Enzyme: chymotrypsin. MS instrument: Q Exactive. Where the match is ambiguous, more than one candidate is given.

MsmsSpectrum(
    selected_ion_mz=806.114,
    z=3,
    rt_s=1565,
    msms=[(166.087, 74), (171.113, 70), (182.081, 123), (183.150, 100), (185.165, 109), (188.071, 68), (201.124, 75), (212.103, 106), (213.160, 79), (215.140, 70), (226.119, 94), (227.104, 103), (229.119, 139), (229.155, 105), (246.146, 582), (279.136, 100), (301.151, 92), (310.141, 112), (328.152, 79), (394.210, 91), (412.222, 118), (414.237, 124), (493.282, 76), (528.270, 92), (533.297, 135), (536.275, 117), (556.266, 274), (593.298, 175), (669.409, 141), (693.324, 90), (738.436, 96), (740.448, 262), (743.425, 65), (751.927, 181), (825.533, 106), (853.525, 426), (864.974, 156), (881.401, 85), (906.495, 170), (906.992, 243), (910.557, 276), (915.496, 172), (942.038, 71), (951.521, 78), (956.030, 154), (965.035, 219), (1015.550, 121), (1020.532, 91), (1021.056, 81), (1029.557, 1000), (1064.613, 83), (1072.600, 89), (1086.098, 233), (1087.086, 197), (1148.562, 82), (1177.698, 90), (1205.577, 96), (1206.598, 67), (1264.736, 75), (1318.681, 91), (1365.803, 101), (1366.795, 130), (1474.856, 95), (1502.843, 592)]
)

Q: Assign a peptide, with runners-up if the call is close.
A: IAGRTAVAIGPGLSTHPETVELVQ
Certainty: 99%

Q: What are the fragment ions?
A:
* 1029.557 = b21²⁺
* 1502.843 = b16
* 246.146 = y2
* 853.525 = b9
* 910.557 = b10
* 556.266 = PETVE internal
* 740.448 = b8
* 906.992 = b19-NH3²⁺
* 1086.098 = b22²⁺
* 965.035 = b20²⁺
* 751.927 = b16²⁺
* 915.496 = b19²⁺
* 906.495 = b19-H2O²⁺
* 864.974 = b18²⁺
* 956.030 = b20-H2O²⁺
* 669.409 = b7
* 229.119 = y2-NH3
* 1366.795 = b15 isotope
* 310.141 = PET-H2O internal
* 185.165 = LV-CO internal
* 212.103 = GPG internal
* 825.533 = a9
* 227.104 = PE internal
* 1365.803 = b15
* 1474.856 = a16
* 1020.532 = b21-H2O²⁺
* 1177.698 = b13
* 1064.613 = b12
* 1021.056 = b21-NH3²⁺
* 213.160 = LV internal
* 328.152 = PET internal
* 201.124 = LS internal
* 1264.736 = b14
* 171.113 = AV internal
* 743.425 = b16-NH3²⁺

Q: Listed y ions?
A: y2.

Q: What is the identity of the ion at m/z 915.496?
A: For m/z 915.496, the assignment is b19²⁺: the first 19 residues (IAGRTAVAIGPGLSTHPET), charge 2+.

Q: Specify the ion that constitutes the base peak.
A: m/z 1029.557, ion b21²⁺, the first 21 residues (IAGRTAVAIGPGLSTHPETVE), charge 2+.

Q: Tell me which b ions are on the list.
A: b7, b8, b9, b10, b12, b13, b14, b15, b16, b18, b19, b20, b21 and b22.